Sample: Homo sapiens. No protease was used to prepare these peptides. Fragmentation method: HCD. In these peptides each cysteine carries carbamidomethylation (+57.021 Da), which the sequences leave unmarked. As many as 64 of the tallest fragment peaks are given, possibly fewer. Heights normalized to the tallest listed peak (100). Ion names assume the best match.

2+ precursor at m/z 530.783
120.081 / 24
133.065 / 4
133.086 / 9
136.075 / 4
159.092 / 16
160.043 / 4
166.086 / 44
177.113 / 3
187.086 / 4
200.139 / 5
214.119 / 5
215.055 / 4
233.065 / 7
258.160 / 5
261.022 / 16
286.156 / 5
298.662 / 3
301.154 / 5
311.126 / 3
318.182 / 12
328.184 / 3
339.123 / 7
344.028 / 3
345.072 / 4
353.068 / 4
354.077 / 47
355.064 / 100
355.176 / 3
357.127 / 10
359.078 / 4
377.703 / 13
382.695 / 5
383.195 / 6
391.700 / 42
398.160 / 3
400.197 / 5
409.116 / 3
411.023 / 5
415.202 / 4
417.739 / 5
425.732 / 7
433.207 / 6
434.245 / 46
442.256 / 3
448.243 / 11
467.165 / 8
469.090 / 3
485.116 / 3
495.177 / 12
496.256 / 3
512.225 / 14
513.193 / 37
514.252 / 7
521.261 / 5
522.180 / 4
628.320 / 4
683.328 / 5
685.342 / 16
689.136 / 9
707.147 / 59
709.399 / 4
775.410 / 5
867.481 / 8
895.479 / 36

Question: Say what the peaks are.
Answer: y1 +F = 166.086, y7 = 775.410, b2 +WV = 286.156, b3 +R = 442.256, b5 +GE = 628.320, b6 +G = 685.342, b7++ +P = 391.700, b8 +I = 895.479, b8++ = 448.243, b7-H2O++ = 382.695, a2 = 258.160, a8 = 867.481, int RGEG = 400.197, F immonium = 120.081, W immonium = 159.092

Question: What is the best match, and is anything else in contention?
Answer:
1. WVRGEGPIF (near certain)

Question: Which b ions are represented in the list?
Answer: b2, b3, b5, b6, b7 and b8.

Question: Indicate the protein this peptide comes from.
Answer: Dipeptidyl peptidase 2 (DPP7, Q9UHL4), residues 64 to 72.

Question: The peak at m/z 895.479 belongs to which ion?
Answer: Ion: b8. m/z: 895.479. Corresponds to the first 8 residues (WVRGEGPI), charge 1+.

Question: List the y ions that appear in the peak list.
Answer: y1 and y7.